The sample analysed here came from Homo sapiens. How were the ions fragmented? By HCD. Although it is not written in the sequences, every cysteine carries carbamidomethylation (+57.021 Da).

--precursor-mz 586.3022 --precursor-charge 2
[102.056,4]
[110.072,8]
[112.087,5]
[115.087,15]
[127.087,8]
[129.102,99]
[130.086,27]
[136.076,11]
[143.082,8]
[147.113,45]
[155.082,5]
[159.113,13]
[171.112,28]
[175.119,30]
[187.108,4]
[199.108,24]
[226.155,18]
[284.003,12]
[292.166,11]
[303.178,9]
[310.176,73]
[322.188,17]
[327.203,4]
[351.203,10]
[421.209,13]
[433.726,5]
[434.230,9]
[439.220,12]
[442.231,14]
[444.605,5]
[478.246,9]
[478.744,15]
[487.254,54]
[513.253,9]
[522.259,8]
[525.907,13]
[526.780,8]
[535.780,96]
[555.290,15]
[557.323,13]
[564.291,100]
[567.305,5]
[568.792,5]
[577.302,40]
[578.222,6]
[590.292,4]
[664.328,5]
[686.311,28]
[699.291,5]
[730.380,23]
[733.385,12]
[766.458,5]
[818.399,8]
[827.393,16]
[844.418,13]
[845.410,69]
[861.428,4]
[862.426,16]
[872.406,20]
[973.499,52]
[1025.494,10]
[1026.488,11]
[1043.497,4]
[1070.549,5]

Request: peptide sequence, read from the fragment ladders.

At charge 2+, a precursor m/z of 586.3022 gives a neutral mass of 1170.590 Da.

The y ions, taken from the C-terminus, build up from water plus a proton (19.018):
y1 147.113: +128.095 = K
y2 310.176: +163.063 = Y
y3 439.220: +129.044 = E
y5 730.380: +291.160 = a gap consistent with K + Y
y6 845.410: +115.030 = D
y7 973.499: +128.089 = K
y8 1070.549: +97.050 = P
Subtracting the last y ion from MH+: 101.05 = T

b series | from N-terminus | start H+ (1.007):
b2 199.108: +198.101 = a gap consistent with P + T
b3 327.203: +128.095 = K
b4 442.231: +115.028 = D
b6 733.385: +291.154 = a gap consistent with K + Y
b7 862.426: +129.041 = E
b8 1025.494: +163.068 = Y
Between the last b ion and the whole peptide (MH+ - H2O): 128.09 = K

These singly charged ions give only part of the sequence: TPKD{291.154}EYK.

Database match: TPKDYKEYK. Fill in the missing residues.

YK accounts for the 291.154 gap (calc. 291.158).
Whole peptide: calculated 1170.592 Da, measured 1170.590.

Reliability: confident
Annotation:
y1	147.113
y2	310.176
y3	439.220
y5	730.380
y6	845.410
y7	973.499
y7++	487.254
y8	1070.549
y8++	535.780
b2	199.108
b3	327.203
b4	442.231
b6	733.385
b7	862.426
b8	1025.494
b8++	513.253
y1-H2O	129.102
y1-NH3	130.086
y2-H2O	292.166
y3-H2O	421.209
y6-H2O	827.393
y7-H2O++	478.246
y7-NH3++	478.744
y8-H2O++	526.780
b7-H2O	844.418
a2	171.112
precursor-H2O++	577.302
internal-PK	226.155
immonium E	102.056
immonium Y	136.076